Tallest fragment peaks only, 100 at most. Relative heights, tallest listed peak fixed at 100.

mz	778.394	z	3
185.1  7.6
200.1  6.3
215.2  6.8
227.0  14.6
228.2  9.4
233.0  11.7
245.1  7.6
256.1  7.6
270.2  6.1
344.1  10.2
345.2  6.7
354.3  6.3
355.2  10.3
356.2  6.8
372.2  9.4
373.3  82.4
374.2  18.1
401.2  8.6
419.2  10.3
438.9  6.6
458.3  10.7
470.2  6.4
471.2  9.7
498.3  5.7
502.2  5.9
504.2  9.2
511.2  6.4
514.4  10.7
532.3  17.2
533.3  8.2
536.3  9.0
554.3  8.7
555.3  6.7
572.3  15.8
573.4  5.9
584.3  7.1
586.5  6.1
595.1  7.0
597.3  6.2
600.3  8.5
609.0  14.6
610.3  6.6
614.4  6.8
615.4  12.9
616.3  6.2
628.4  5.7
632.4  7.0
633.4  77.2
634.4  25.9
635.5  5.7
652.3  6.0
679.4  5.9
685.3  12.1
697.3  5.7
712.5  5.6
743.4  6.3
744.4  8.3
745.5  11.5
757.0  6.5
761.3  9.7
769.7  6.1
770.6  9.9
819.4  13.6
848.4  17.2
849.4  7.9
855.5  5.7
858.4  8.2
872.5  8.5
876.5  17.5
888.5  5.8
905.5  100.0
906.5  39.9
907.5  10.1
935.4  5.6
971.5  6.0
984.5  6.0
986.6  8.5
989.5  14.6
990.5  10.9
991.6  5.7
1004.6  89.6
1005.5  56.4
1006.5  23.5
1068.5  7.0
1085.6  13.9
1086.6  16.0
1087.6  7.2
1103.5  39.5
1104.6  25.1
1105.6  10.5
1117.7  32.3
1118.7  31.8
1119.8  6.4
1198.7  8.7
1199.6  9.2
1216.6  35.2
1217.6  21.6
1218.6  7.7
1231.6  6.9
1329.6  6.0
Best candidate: MTEGITGEGLNIIVGSQPYPEK
Assignment confidence: firm
Modified residues: none; Formula: C102H165N25O35S; Calculated mass: 2332.1621 Da; Cleavages seen: 14 of 21; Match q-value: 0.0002
Identified fragments: y_3 373.3 | y_4 536.3 | y_6 761.3 | y_7 848.4 | y_8 905.5 | y_9 1004.6 | y_10 1117.7 | b_2 233.0 | b_4 419.2 | b_5 532.3 | b_8 819.4 | b_9 876.5 | b_10 989.5 | b_11 1103.5 | b_12 1216.6 | b_12 2+ 609.0 | b_13 1329.6 | y_3-H2O 355.2 | y_6-NH3 744.4 | y_8-NH3 888.5 | b_2-H2O 215.2 | b_3-H2O 344.1 | b_4-H2O 401.2 | b_5-H2O 514.4 | b_9-H2O 858.4 | b_10-H2O 971.5 | b_6-H2O or y_5-H2O 615.4 | y_5 or b_6 633.4 | y_19 2+ or y_9-H2O 986.6 | y_3 isotope 374.2 | b_5 isotope 533.3 | y_7 isotope 849.4 | y_8 isotope 906.5 | b_10 isotope 990.5 | y_9 isotope 1005.5 | b_11 isotope 1104.6 | b_12 isotope 1217.6

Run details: The digestion used trypsin. Peptides were fragmented with HCD and the spectra were recorded on Orbitrap Fusion Lumos. Fragment tolerance: 0.5 m/z.